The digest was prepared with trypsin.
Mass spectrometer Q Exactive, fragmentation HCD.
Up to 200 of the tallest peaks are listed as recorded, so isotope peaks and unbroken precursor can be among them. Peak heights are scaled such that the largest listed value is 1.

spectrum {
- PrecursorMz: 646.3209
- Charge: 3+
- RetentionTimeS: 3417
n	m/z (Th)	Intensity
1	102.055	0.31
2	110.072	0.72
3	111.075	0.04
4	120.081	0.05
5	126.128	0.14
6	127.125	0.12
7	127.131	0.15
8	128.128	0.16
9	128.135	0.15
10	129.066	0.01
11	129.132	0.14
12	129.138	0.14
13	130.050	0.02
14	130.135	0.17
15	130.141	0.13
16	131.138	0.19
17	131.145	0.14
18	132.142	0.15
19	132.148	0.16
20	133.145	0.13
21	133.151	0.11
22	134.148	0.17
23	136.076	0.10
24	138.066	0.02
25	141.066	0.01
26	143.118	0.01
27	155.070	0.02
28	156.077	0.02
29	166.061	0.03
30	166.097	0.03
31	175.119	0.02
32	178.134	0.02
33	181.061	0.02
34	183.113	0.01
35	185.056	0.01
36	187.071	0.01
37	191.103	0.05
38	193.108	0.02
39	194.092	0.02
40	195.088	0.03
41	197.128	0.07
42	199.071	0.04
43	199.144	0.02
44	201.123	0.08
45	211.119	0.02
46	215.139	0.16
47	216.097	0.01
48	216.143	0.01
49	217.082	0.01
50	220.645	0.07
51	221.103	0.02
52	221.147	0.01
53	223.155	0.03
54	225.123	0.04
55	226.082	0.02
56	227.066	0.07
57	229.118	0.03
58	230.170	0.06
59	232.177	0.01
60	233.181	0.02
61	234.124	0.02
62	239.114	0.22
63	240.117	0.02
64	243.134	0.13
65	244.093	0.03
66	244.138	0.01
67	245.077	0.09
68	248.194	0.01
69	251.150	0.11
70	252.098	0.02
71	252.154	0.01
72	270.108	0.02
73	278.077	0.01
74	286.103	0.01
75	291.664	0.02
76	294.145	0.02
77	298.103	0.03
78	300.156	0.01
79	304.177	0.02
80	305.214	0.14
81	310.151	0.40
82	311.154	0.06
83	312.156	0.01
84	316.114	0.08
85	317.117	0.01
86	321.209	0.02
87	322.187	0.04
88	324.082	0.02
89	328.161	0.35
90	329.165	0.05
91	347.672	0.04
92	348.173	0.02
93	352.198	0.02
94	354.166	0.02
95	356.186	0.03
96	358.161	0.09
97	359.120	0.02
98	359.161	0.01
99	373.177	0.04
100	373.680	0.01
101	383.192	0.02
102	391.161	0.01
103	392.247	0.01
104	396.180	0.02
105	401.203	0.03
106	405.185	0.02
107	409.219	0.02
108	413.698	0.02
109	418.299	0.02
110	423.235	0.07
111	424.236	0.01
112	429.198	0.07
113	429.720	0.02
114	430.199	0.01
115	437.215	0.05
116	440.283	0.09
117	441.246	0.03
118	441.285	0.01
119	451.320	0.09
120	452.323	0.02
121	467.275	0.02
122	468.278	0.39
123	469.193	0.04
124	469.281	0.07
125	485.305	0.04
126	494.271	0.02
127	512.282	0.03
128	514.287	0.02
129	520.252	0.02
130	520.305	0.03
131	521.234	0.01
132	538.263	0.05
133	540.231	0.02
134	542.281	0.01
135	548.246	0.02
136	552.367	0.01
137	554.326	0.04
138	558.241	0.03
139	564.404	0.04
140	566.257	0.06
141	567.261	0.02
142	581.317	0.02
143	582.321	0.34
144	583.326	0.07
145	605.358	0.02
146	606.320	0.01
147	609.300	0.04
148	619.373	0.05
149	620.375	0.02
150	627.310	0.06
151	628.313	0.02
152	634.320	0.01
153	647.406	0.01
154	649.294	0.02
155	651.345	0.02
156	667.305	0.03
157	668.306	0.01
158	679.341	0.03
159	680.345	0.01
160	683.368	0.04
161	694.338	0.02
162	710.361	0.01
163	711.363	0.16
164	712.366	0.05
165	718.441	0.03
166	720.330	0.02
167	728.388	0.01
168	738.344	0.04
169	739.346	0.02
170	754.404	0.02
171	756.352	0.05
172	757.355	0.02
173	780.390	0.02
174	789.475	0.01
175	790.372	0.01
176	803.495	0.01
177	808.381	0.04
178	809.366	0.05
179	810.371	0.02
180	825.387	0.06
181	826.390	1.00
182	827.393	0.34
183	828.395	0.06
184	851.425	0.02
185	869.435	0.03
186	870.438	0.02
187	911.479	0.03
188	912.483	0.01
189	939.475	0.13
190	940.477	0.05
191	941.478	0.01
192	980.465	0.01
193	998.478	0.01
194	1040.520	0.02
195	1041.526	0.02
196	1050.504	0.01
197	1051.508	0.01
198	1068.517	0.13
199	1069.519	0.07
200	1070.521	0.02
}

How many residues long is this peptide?
Its length is 14 residues.

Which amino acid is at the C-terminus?
It is alanine (A).

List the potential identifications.
(+304.21)-YNEDLELEDAIHTA (confidence 99%)

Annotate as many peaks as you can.
imm E	102.055
imm H	110.072
imm H M+1	111.075
tag reporter	126.128
tag reporter	127.125
tag reporter	127.131
tag reporter	128.128
tag reporter	128.135
tag reporter	129.132
tag reporter	129.138
tag reporter	130.135
tag reporter	130.141
tag reporter	131.138
tag reporter	131.145
tag reporter	132.142
tag reporter	132.148
tag reporter	133.145
tag reporter	133.151
tag reporter	134.148
imm Y	136.076
int. DA	187.071
y(2)	191.103
int. DL-CO	201.123
int. HT-CO	211.119
int. LE-CO	215.139
int. NE-CO	216.097
int. LE-CO M+1	216.143
int. ED-CO	217.082
int. HT-H2O	221.103
int. IH-CO	223.155
int. LE-H2O	225.123
int. NE-H2O	226.082
int. ED-H2O	227.066
int. DL	229.118
int. HT	239.114
int. HT M+1	240.117
int. LE	243.134
int. NE	244.093
int. LE M+1	244.138
int. ED	245.077
int. IH	251.150
int. IH M+1	252.154
int. EDA-H2O	298.103
int. DAI	300.156
intact tag	305.214
y(3)-H2O	310.151
y(3)-H2O M+1	311.154
y(3)-H2O M+2	312.156
int. EDA	316.114
int. EDA M+1	317.117
int. AIH	322.187
y(3)	328.161
y(3) M+1	329.165
int. IHT	352.198
int. EDL	358.161
int. NED	359.120
int. EDL M+1	359.161
y(4)-H2O	423.235
y(4)-H2O M+1	424.236
int. LEDA	429.198
int. LEDA M+1	430.199
int. DAIH	437.215
a(1)	440.283
y(4)	441.246
a(1) M+1	441.285
b(1)	468.278
b(1) M+1	469.281
y(5)-H2O	494.271
y(5)	512.282
a(2)	554.326
b(2)	582.321
b(2) M+1	583.326
y(6)-H2O	609.300
y(6)	627.310
y(6) M+1	628.313
a(3)	683.368
b(3)-NH3	694.338
b(3)	711.363
b(3) M+1	712.366
y(7)-H2O	738.344
y(7)-H2O M+1	739.346
y(7)	756.352
y(7) M+1	757.355
b(4)-H2O	808.381
b(4)-NH3	809.366
b(4)-NH3 M+1	810.371
b(4)	826.390
b(4) M+1	827.393
b(4) M+2	828.395
y(8)-H2O	851.425
y(8)	869.435
y(8) M+1	870.438
a(5)	911.479
a(5) M+1	912.483
b(5)	939.475
b(5) M+1	940.477
b(5) M+2	941.478
y(9)-H2O	980.465
y(9)	998.478
a(6)	1040.520
a(6) M+1	1041.526
b(6)-H2O	1050.504
b(6)-H2O M+1	1051.508
b(6)	1068.517
b(6) M+1	1069.519
b(6) M+2	1070.521

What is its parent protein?
Proteasome subunit alpha type-2 (PSMA2, P25787), residues 178 to 191.

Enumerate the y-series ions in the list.
y2, y3, y4, y5, y6, y7, y8 and y9.